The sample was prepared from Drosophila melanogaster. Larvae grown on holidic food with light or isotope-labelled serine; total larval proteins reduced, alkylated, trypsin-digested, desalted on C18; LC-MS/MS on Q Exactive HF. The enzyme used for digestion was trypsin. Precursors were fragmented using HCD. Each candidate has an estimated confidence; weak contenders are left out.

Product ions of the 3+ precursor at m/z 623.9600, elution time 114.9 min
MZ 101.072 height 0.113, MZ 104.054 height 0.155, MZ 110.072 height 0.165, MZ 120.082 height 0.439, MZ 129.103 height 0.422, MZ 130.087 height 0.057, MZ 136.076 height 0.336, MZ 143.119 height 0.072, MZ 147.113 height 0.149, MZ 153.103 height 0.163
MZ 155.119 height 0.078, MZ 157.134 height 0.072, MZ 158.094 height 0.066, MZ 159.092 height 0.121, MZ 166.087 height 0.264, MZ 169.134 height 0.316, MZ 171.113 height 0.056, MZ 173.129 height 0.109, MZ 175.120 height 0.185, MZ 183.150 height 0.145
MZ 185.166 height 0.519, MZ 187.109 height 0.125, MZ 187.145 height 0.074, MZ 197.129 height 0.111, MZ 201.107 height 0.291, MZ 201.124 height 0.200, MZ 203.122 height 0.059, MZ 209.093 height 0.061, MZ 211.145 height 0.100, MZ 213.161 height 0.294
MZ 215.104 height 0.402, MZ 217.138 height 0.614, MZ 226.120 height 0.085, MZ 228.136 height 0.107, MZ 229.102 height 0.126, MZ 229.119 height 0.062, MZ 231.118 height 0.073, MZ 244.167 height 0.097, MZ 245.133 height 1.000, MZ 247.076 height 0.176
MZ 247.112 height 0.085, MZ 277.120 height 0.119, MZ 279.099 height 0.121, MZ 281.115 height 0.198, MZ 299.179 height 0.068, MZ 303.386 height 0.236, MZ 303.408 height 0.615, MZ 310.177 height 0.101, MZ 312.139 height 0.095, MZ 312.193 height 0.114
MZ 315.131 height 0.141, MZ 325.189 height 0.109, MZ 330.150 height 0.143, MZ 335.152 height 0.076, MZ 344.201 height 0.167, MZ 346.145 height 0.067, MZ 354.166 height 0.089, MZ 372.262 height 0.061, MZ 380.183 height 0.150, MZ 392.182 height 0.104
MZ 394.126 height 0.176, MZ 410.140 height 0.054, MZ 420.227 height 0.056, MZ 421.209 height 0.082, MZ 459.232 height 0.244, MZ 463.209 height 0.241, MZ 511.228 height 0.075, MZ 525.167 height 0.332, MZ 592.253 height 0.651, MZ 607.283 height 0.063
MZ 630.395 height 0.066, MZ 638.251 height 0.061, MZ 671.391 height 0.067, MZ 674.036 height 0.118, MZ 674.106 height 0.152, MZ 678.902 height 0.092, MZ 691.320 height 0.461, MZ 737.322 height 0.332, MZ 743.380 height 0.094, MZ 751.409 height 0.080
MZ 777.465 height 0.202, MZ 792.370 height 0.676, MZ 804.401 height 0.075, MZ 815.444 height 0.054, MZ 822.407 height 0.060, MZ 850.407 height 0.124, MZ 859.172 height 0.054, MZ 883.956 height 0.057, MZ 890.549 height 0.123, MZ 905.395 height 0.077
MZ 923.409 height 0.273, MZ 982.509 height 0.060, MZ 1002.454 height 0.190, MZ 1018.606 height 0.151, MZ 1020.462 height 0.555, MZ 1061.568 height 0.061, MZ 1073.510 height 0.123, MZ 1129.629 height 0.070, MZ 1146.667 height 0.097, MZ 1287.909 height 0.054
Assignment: IVMDYDIPMTVEQC(+57.02)R, confident, 99%
PTMs: carbamidomethylation on C14
Molecular formula: C79H128N20O26S3
Theoretical neutral mass: 1868.8471 Da
Precursor error: +5.9 ppm
Intensity explained: 39%
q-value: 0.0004
From protein: NADH dehydrogenase [ubiquinone] 1 alpha subcomplex subunit 6 (ND-B14, Q7JZK1)
Location: 43-57
Species: Drosophila melanogaster
Stretches of unproven order: I1-V2, Y5-D6
Fragment annotation:
mz,ion
101.072,imm. Q
104.054,imm. M
136.076,imm. Y
158.094,y1-NH3
175.120,y1
185.166,a2
213.161,b2
312.139,PMT-H2O internal
330.150,PMT internal
335.152,y2
344.201,b3
346.145,VMD internal
392.182,YDI internal
394.126,DYD internal
410.140,MDY internal
459.232,b4
463.209,y3
525.167,MDYD internal
592.253,y4
691.320,y5
737.322,b6
792.370,y6
822.407,a7
850.407,b7
905.395,y7-H2O
923.409,y7
1002.454,y8-H2O
1020.462,y8